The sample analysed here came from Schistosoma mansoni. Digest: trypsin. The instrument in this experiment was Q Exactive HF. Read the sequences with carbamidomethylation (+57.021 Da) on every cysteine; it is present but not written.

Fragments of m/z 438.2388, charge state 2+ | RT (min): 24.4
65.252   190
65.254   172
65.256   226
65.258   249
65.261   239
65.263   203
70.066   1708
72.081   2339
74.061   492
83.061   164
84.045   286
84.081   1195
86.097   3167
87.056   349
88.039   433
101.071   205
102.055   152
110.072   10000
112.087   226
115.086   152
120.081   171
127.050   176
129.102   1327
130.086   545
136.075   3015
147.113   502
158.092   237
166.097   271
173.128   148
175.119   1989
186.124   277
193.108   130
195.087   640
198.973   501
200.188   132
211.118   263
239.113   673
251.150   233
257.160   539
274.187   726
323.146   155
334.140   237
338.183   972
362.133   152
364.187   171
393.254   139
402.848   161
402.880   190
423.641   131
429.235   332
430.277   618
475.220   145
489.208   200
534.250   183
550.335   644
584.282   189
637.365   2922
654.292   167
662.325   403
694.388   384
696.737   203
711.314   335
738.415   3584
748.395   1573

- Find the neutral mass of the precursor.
  Multiplying (m/z − 1.00728) by 2 gives a neutral mass of 874.463 Da.

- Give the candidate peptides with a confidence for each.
  HTSYLVR, 0.99

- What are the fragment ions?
  175.119 [y1], 274.187 [y2], 550.335 [y4], 637.365 [y5], 738.415 [y6], 239.113 [b2], 489.208 [b4], 158.092 [y1-NH3], 257.160 [y2-NH3], 584.282 [b5-H2O], 211.118 [a2], 429.235 [prec-H2O(2+)], 364.187 [int SYL], 72.081 [V immonium], 74.061 [T immonium], 86.097 [L/I immonium], 110.072 [H immonium], 112.087 [R-NH3 immonium], 136.075 [Y immonium]

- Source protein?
  phenylalanine--tRNA ligase (A0A5K4F604), residues 166 to 172; the same sequence is also encoded elsewhere (other genes: 1).

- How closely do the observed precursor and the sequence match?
  The m/z should be 438.2403 in theory, so the error is -3.5 ppm.

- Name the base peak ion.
  The peak at m/z 110.072 comes from H immonium, that is, the immonium ion of histidine.